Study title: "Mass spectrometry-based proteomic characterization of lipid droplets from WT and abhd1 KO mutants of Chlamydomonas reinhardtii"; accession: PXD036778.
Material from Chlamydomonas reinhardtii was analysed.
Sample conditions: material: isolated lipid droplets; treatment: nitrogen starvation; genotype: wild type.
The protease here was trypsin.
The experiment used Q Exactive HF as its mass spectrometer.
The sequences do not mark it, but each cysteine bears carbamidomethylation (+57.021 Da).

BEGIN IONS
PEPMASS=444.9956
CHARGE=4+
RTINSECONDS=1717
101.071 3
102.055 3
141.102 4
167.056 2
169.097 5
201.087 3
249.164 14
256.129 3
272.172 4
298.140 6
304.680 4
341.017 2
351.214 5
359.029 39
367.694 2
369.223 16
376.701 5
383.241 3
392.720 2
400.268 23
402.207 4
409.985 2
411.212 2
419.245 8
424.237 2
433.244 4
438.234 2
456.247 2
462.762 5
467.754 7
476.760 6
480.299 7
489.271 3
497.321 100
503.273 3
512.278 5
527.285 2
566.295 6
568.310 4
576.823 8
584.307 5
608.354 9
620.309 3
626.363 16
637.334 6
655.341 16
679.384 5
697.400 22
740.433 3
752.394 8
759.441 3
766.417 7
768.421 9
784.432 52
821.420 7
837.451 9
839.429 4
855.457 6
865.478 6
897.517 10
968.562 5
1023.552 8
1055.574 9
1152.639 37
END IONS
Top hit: GAPAEAKPSALSAEPPRK (high)
PTMs: none
Molecular formula: C77H129N23O25
Error: +0.2 ppm
Protein match: Uncharacterized protein (CHLRE_13g567600v5, A8HRZ4)
Protein positions: 59-76
Order taken from the database: G1-K7, P8-S9, P16-K18
Annotated peaks: 497.321 y4, 784.432 y7, 1152.639 y11, 400.268 y3, 697.400 y6, 626.363 y5, 249.164 y4²⁺, 897.517 y8, 608.354 y5-H2O, 576.823 y11²⁺, 766.417 y7-H2O, 480.299 y4-NH3, 298.140 internal PAE, 968.562 y9, 351.214 internal PPR, 169.097 internal AP, 679.384 y6-H2O, 568.310 y11-NH3²⁺, 304.680 y5-H2O²⁺, 141.102 internal AP-CO, 383.241 y3-NH3, 102.055 imm E, 101.071 a2, 256.129 internal PSA, 201.087 internal AE, 392.720 y7²⁺, 456.247 internal PSALS, 527.285 internal PSALSA